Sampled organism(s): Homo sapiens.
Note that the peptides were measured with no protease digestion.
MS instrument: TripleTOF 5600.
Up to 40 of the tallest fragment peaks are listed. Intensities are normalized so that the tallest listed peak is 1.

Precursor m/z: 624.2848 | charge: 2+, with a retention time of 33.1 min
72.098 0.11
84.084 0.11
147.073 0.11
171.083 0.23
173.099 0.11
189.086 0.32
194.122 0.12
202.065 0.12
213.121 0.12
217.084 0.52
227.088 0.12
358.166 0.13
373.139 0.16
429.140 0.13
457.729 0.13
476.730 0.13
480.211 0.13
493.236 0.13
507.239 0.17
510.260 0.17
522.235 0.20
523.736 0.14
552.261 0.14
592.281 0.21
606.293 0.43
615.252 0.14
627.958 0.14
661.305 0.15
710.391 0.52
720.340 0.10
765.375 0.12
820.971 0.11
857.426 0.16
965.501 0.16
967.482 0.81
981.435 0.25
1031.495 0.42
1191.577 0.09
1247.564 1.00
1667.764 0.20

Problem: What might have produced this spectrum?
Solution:
* SESSM[+15.9949]SLRSTF, 99%

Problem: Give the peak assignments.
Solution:
189.086  a2
217.084  b2
373.139  b4-H2O
507.239  y9-H2O 2+
710.391  y6
857.426  y7
981.435  b9
1031.495  y9
1247.564  precursor

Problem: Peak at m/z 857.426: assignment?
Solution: The ion y7 gives the peak at m/z 857.426; it corresponds to the last 7 residues (MSLRSTF), charge 1+.